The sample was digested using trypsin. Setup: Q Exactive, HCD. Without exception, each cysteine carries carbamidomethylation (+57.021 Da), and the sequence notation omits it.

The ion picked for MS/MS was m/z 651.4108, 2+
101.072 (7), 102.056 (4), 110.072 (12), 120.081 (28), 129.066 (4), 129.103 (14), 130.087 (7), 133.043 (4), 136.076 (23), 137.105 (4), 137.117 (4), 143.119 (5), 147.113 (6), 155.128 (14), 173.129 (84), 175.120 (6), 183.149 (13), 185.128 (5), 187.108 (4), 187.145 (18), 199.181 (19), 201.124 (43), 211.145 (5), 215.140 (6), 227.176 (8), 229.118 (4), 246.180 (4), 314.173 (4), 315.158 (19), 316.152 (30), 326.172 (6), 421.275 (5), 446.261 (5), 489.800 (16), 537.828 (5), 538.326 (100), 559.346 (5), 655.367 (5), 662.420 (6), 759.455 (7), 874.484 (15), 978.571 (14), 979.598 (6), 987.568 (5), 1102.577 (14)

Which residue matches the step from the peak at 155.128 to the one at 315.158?
That is a gap of 160.030, so it matches cysteine (C) with carbamidomethylation (residue mass 160.031).

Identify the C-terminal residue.
The residue is lysine (K).

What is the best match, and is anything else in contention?
LLPPLLQIVCK(+8) [0.99]

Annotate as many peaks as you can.
101.072	imm(Q)
133.043	imm(C(cam))
137.117	y1-H2O
155.128	y1
199.181	a2
227.176	b2
315.158	y2
421.275	b4
489.800	y8^2
538.326	y9^2
655.367	y5
662.420	int(PPLLQI)

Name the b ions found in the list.
b2 and b4.

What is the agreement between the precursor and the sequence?
Referenced to the computed m/z of 651.4089, the error is +2.9 ppm.

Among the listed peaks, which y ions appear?
y1, y2, y5, y8 and y9.

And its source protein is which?
Importin-4 (IPO4, Q8TEX9, Homo sapiens), residues 391 to 401.